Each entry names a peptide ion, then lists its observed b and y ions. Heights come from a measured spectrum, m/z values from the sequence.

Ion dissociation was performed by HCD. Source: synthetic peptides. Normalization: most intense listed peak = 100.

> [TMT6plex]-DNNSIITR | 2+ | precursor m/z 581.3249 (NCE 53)
[175.12] 100 "y1"
[573.28] 97 "b3"
[459.24] 63 "b2"
[660.32] 62 "b4"
[345.20] 48 "b1"
[276.17] 19 "y2"
[389.25] 12 "y3"
[817.45] 10 "y7"
[773.40] 6 "b5"
[502.33] 5 "y4"
[589.37] 5 "y5"
[703.41] 3 "y6"

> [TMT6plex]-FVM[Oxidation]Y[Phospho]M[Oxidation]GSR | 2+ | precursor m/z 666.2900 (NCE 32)
[377.24] 100 "b1"
[175.12] 94 "y1"
[476.31] 68 "b2"
[262.15] 44 "y2"
[319.17] 35 "y3"
[623.34] 22 "b3"
[866.37] 16 "b4"
[955.34] 8 "y7"
[466.21] 6 "y4"
[709.24] 6 "y5"
[856.27] 6 "y6"
[1070.43] 6 "b6"

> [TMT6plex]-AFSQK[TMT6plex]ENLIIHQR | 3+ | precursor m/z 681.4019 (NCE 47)
[175.12] 100 "y1"
[632.36] 100 "b7++"
[301.21] 77 "b1"
[448.28] 35 "b2"
[440.24] 30 "y3"
[688.90] 29 "b8++"
[575.34] 28 "b6++"
[303.18] 26 "y2"
[553.32] 26 "y4"
[535.31] 24 "b3"
[666.40] 19 "y5"
[663.37] 17 "b4"
[510.82] 14 "b5++"
[893.53] 14 "y7"
[779.49] 11 "y6"
[745.44] 10 "b9++"
[1022.57] 8 "y8"

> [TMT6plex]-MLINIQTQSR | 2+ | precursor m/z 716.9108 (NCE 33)
[361.21] 100 "b1"
[474.29] 78 "b2"
[701.42] 78 "b4"
[846.44] 60 "y7"
[1072.61] 56 "y9"
[587.38] 55 "b3"
[959.53] 49 "y8"
[175.12] 48 "y1"
[814.51] 47 "b5"
[942.56] 29 "b6"
[732.40] 21 "y6"
[619.32] 16 "y5"
[491.26] 12 "y4"
[262.15] 10 "y2"
[1043.61] 9 "b7"
[390.21] 7 "y3"

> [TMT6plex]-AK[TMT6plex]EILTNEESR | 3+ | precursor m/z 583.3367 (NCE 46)
[394.26] 100 "b3++"
[262.15] 87 "y2"
[175.12] 74 "y1"
[450.80] 59 "b4++"
[507.34] 30 "b5++"
[391.19] 23 "y3"
[301.21] 22 "b1"
[848.41] 19 "y7"
[614.89] 18 "b7++"
[735.33] 17 "y6"
[961.49] 16 "y8"
[557.87] 14 "b6++"
[329.74] 12 "b2++"
[634.28] 10 "y5"
[787.51] 9 "b3"
[1090.54] 9 "y9"
[520.24] 7 "y4"
[658.47] 4 "b2"
[900.59] 4 "b4"
[679.41] 3 "b8++"
[724.40] 3 "y10++"

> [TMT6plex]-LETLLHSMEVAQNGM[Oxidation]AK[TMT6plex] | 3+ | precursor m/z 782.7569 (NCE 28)
[642.35] 100 "b9++"
[691.88] 64 "b10++"
[727.40] 51 "b11++"
[651.37] 46 "y4"
[765.41] 46 "y5"
[512.31] 45 "b7++"
[799.51] 43 "b5"
[964.51] 36 "y7"
[447.31] 34 "y2"
[468.79] 34 "b6++"
[376.28] 32 "y1"
[893.47] 30 "y6"
[791.43] 28 "b12++"
[686.43] 16 "b4"
[577.83] 13 "b8++"
[936.57] 13 "b6"
[848.45] 12 "b13++"
[1063.58] 12 "y8"
[594.35] 9 "y3"
[343.25] 8 "b1"
[573.34] 5 "b3"
[1192.62] 5 "y9"
[447.24] 4 "y6++"
[472.30] 4 "b2"
[482.76] 4 "y7++"
[876.96] 4 "b14++"
[774.38] 3 "y12++"
[1023.60] 3 "b7"
[1410.69] 3 "y11"

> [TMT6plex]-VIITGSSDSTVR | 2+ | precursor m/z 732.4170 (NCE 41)
[329.24] 100 "b1"
[462.27] 74 "y4"
[175.12] 66 "y1"
[442.32] 59 "b2"
[555.41] 26 "b3"
[656.45] 11 "b4"
[909.43] 10 "y9"
[1135.60] 10 "y11"
[274.19] 9 "y2"
[713.48] 8 "b5"
[1022.51] 8 "y10"
[808.38] 7 "y8"
[1002.57] 7 "b8"
[375.24] 5 "y3"
[800.51] 5 "b6"
[577.29] 3 "y5"
[664.33] 2 "y6"
[751.36] 2 "y7"
[1089.60] 2 "b9"
[887.54] 1 "b7"
[1190.65] 1 "b10"

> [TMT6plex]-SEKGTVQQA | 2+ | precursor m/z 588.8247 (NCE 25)
[544.30] 100 "b8++"
[831.48] 100 "b6"
[959.54] 95 "b7"
[218.11] 60 "y2"
[346.17] 39 "y3"
[480.27] 37 "b7++"
[732.41] 26 "b5"
[574.34] 18 "b3"
[416.24] 7 "b6++"

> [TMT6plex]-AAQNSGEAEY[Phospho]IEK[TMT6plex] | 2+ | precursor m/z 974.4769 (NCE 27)
[376.28] 100 "y1"
[301.21] 60 "b1"
[887.44] 48 "b7"
[500.30] 44 "b3"
[372.24] 40 "b2"
[1061.51] 38 "y6"
[614.35] 32 "b4"
[861.43] 31 "y4"
[505.32] 25 "y2"
[1247.58] 23 "y8"
[958.48] 22 "b8"
[701.38] 21 "b5"
[618.40] 20 "y3"
[1087.52] 19 "b9"
[1334.61] 17 "y9"
[1572.68] 14 "b12"
[1647.75] 11 "y12"
[758.40] 10 "b6"

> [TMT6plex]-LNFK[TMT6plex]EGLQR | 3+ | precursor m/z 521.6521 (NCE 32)
[694.92] 100 "b8++"
[630.89] 89 "b7++"
[545.84] 78 "b5++"
[175.12] 70 "y1"
[574.35] 70 "b6++"
[473.28] 44 "y4"
[481.32] 41 "b4++"
[610.85] 41 "y8++"
[343.25] 19 "b1"
[553.83] 15 "y7++"
[602.33] 15 "y5"
[457.30] 11 "b2"
[480.30] 4 "y6++"

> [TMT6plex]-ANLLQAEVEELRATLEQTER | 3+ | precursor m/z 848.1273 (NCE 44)
[528.33] 100 "b3"
[175.12] 76 "y1"
[415.25] 76 "b2"
[641.42] 71 "b4"
[769.48] 41 "b5"
[301.21] 32 "b1"
[947.48] 30 "y8"
[969.56] 30 "b7"
[533.27] 25 "y4"
[840.51] 20 "b6"
[608.84] 19 "y10++"
[876.44] 16 "y7"
[775.39] 11 "y6"
[662.31] 10 "y5"
[304.16] 9 "y2"
[405.21] 8 "y3"
[787.41] 7 "y13++"
[1068.63] 7 "b8"
[673.36] 5 "y11++"
[1197.67] 5 "b9"
[884.49] 4 "b14++"
[951.48] 4 "y16++"
[1326.71] 4 "b10"
[552.29] 3 "y9++"
[887.45] 3 "y15++"
[1005.56] 3 "b16++"
[1121.59] 3 "y19++"
[798.45] 2 "b12++"
[941.04] 2 "b15++"
[1008.02] 2 "y17++"
[1064.57] 2 "y18++"
[1184.63] 2 "b19++"